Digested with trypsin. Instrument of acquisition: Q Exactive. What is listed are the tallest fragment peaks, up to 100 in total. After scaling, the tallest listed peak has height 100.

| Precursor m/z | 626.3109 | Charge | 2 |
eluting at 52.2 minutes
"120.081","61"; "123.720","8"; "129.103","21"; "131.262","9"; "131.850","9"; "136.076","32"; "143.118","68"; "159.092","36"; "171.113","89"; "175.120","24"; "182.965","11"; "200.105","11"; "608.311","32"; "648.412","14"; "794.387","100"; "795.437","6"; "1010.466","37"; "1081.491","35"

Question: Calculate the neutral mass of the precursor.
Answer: Applying (m/z − 1.00728) × 2 yields 1250.607 Da.

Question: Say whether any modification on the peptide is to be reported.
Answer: No reportable modification.

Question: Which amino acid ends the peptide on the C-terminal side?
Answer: Arginine [R].

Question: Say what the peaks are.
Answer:
m/z 175.120: y1
m/z 608.311: y5
m/z 794.387: y6
m/z 1010.466: y8
m/z 1081.491: y9
m/z 171.113: b2
m/z 143.118: a2
m/z 120.081: imm F
m/z 159.092: imm W

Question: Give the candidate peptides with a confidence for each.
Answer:
- VAATDWFQSAR - firm, 99%

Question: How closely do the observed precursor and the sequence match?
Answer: Error in ppm: +2.3 (calculated m/z 626.3095).

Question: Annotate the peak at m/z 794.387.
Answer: m/z 794.387 is identified as y6, representing the last 6 residues (WFQSAR), charge 1+.